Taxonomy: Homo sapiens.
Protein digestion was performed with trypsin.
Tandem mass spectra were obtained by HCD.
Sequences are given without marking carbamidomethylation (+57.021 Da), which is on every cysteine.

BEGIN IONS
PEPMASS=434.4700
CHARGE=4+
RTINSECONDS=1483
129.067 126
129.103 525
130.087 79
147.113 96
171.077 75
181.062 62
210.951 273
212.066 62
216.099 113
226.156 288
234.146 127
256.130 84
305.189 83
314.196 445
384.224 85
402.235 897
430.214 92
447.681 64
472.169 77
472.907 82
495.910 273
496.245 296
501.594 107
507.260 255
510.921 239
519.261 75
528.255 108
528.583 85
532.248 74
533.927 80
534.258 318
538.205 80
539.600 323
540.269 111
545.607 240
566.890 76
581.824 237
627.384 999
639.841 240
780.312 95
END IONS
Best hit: TNNQDHNGNIPKPASK
Match confidence: probable
Mods: none; Chemical formula: C71H115N25O26; Bonds covered: 6 of 15; Protein: Transcription factor E2F3 (E2F3, O00716); Protein positions: 363-378; Precursor neutral mass: 1733.851 Da
Peak annotations: y1 at 147.113; y2 at 234.146; y4 at 402.235; y6 at 627.384; y6++ at 314.196; y11++ at 581.824; y14+++ at 507.260; b2 at 216.099; y1-H2O at 129.103; y1-NH3 at 130.087; y4-H2O at 384.224; y6-H2O++ at 305.189; precursor-NH3++++ at 430.214; internal-PK at 226.156; internal-PAS at 256.130